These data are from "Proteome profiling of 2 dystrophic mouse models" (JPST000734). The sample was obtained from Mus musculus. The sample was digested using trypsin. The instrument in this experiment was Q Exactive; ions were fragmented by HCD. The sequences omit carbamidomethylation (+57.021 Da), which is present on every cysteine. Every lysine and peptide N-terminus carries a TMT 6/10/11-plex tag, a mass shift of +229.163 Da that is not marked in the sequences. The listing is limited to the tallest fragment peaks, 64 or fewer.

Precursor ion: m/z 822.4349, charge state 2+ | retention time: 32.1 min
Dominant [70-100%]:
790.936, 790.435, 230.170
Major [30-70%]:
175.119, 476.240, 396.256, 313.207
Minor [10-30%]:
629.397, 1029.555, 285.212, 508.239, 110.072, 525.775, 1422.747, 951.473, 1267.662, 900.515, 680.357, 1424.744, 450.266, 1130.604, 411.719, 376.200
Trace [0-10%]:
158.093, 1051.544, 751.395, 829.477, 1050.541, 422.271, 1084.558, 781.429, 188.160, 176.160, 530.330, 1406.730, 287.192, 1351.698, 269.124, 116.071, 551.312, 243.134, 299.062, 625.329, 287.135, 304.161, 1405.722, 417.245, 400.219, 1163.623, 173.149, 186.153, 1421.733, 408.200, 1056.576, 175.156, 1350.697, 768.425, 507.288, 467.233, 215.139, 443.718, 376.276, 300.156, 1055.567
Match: M[Oxidation]HTEAAEVLLER
Match confidence: very strong, 99%
Modified residues: oxidation on M1
Molecular formula: C67[13C]4H119N18[15N]O23S
Calculated mass: 1642.8551 Da
Precursor error: +0.1 ppm
Cleavages seen: 11 of 11
Measured neutral mass: 1642.855 Da
Labelled peaks: imm H = 110.072; y1-NH3 = 158.093; y1 = 175.119; intact tag = 230.170; y2-NH3 = 287.135; AEV internal = 300.156; y2 = 304.161; y3-NH3 = 400.219; y3 = 417.245; b6(2+) = 443.718; b2-CH4SO = 450.266; b7(2+) = 508.239; y4 = 530.330; b3-CH4SO = 551.312; y11-H2O(2+) = 625.329; y5 = 629.397; b4-CH4SO = 680.357; b5-CH4SO = 751.395; precursor-CH4SO(2+) = 790.435; precursor-CH4SO(2+) iso1 = 790.936; y7 = 829.477; y8 = 900.515; b7-CH4SO = 951.473; y9 = 1029.555; b8-CH4SO = 1050.541; b8-CH4SO iso1 = 1051.544; y10 = 1130.604; b9-CH4SO = 1163.623; y11 = 1267.662